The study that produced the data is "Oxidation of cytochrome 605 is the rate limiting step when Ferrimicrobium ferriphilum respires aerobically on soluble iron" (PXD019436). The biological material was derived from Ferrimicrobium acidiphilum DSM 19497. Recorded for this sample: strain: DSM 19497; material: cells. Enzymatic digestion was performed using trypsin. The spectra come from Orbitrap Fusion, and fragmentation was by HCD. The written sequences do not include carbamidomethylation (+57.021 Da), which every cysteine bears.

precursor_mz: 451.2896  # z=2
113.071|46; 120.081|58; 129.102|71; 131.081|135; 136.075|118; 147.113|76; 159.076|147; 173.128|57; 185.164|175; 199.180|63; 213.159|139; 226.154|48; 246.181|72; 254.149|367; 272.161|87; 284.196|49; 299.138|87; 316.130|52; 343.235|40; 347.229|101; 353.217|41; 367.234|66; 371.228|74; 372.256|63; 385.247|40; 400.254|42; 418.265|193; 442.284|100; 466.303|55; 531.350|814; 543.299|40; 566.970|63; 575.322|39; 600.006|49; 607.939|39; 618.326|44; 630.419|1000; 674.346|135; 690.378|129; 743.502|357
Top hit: GTIVLATVK (0.99)
Modified residues: none
Elemental formula: C41H76N10O12
Monoisotopic mass: 900.5644 Da
Species: Ferrimicrobium acidiphilum
Observed mass: 900.565 Da
Peak identities:
y(1)	147.113
y(2)	246.181
y(3)	347.229
y(4)	418.265
y(5)	531.350
y(6)	630.419
y(7)	743.502
y(7)++	372.256
b(2)	159.076
b(3)	272.161
b(4)	371.228
y(1)-H2O	129.102
y(4)-H2O	400.254
b(3)-H2O	254.149
b(4)-H2O	353.217
b(5)-H2O	466.303
a(2)	131.081
a(4)	343.235
parent-H2O++	442.284
int IV-CO	185.164
int IV	213.159
int VLA	284.196
int VLAT	385.247